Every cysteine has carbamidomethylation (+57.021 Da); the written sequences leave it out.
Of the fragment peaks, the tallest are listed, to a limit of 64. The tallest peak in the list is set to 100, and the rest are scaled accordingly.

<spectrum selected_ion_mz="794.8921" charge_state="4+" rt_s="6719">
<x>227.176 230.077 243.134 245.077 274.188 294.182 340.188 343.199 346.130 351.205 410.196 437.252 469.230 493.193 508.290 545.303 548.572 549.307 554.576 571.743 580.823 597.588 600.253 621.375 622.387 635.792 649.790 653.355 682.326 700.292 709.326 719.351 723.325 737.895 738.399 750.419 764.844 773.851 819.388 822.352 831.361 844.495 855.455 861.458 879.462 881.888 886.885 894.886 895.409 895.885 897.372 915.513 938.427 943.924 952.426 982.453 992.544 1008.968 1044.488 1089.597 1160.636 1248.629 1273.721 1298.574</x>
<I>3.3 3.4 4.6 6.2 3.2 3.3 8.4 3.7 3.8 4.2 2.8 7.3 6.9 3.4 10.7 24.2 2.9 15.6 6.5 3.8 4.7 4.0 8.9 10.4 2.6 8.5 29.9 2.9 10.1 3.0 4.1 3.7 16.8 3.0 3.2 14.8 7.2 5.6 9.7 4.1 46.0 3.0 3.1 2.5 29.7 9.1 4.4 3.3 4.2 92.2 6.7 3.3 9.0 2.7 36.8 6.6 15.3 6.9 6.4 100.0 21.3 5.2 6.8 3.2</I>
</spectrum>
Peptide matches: {"RAESTHHYCGVFTDELLAPLEELAYVR": 0.99}
Monoisotopic mass: 3175.5397 Da | Bonds covered: 20 of 26 | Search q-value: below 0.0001 | Neutral mass: 3175.539 Da | Residues the ladder does not order: R1-H6, V26-R27
Identified fragments:
1089.597 → y9
895.885 → b15 2+
831.361 → b14 2+
952.426 → b16 2+
649.790 → b11 2+
879.462 → y7
545.303 → y9 2+
1160.636 → y10
723.325 → b12 2+
992.544 → y8
750.419 → y6
508.290 → y4
621.375 → y5
682.326 → b6
819.388 → b7
600.253 → b10 2+
340.188 → int. PLE
437.252 → y3
764.844 → b13-H2O 2+
469.230 → int. PLEE
1008.968 → b17 2+
1273.721 → y11
982.453 → b8
554.576 → b14 3+
1044.488 → b18 2+
245.077 → int. DE
773.851 → b13 2+
580.823 → y10 2+
243.134 → int. EL
886.885 → b15-H2O 2+
822.352 → b14-H2O 2+
597.588 → b15 3+
571.743 → b9 2+
493.193 → int. FTDE
227.176 → int. LL
274.188 → y2
1298.574 → b11
653.355 → int. PLEELA
410.196 → b7 2+
861.458 → y7-H2O

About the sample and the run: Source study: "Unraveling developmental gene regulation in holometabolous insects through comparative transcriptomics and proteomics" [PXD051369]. Sample organism: Bombyx mori. Experimental condition: material: whole animal; time: pupa, day 3 post-pupation; stage: pupa. Digest: trypsin. Instrument: Orbitrap Exploris 480; fragmentation: HCD.